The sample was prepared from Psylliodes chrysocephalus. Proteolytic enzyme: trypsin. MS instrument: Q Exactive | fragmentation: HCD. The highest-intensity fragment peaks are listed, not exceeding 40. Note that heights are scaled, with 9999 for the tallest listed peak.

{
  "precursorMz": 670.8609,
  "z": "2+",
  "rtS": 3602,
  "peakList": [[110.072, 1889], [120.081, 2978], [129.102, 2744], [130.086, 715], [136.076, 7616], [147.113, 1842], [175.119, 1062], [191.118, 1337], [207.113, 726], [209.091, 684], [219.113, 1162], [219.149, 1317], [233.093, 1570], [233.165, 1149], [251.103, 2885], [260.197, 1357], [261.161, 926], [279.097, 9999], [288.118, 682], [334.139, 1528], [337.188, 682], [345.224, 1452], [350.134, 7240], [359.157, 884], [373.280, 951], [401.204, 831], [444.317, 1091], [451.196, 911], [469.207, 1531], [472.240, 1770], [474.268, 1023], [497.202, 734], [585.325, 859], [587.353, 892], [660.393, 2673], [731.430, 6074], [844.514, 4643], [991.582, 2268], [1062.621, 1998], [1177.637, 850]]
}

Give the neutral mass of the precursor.
1339.707 Da [(m/z − 1.00728) × 2].

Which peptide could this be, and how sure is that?
YDAFLASEALIK (0.99)

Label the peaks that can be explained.
b2 at 279.10; Imm-Y at 136.08; b3 at 350.13; y7 at 731.43; y8 at 844.51; Imm-F at 120.08; a2 at 251.10; y1-18 at 129.10; y6 at 660.39; y9 at 991.58; y10 at 1062.62; y1 at 147.11; a4 at 469.21; DAF internal at 334.14; y2 at 260.20; AF-28 internal at 191.12; AF internal at 219.11; FL-28 internal at 233.17; y4 at 444.32; y3 at 373.28; FL internal at 261.16; ASEA internal at 359.16; y11 at 1177.64; LASE internal at 401.20; b4 at 497.20; y1-17 at 130.09; ASE internal at 288.12